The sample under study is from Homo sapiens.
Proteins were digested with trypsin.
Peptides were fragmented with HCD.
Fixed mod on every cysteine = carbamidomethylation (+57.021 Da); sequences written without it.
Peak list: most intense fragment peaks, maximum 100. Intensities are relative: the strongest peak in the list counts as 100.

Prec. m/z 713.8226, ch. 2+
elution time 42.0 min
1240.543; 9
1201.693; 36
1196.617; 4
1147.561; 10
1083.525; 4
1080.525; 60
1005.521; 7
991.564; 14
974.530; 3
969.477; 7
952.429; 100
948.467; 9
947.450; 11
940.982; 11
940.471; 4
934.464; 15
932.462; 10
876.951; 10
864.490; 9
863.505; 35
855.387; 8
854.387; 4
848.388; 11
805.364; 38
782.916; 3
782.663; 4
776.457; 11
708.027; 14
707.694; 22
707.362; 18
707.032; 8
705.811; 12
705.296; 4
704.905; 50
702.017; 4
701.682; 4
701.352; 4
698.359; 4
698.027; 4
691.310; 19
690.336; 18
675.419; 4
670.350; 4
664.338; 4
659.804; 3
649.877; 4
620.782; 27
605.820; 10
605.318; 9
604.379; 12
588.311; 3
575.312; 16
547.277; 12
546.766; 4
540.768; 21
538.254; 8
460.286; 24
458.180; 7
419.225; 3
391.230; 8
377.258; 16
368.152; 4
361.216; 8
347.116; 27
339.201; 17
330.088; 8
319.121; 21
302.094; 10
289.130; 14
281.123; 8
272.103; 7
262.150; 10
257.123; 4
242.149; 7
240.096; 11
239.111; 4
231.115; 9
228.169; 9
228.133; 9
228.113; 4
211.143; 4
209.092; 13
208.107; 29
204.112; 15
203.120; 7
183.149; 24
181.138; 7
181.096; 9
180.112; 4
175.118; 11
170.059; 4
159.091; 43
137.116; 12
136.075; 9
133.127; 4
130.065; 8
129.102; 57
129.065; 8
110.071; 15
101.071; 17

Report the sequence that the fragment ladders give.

Precursor m/z = 713.8226, charge = 2+, neutral mass = 1425.631 Da.

y ions read from the C-terminal end; the starting point is water plus a proton (19.018):
y1 175.118: +156.100 = R
y2 262.150: +87.032 = S
y3 361.216: +99.066 = V
y4 460.286: +99.070 = V
y5 575.312: +115.026 = D
y6 690.336: +115.024 = D
y7 805.364: +115.028 = D
y8 952.429: +147.065 = F
y9 1080.525: +128.096 = K
y10 1240.543: +160.018 = C(+57.02)
The gap from the last y ion to the whole peptide (MH+) is 186.09, which corresponds to W

The spectrum matches WCKFDDDVVSR, whose calculated mass is 1425.635 Da.

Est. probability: 0.99
Peak assignments: imm W (159.091), y1 (175.118), y2 (262.150), a2 (319.121), b2 (347.116), y3 (361.216), b3-NH3 (458.180), y4 (460.286), y9++ (540.768), y5 (575.312), y10++ (620.782), y6 (690.336), prec-NH3++ (705.296), y7 (805.364), y8 (952.429), y9 (1080.525), y10 (1240.543)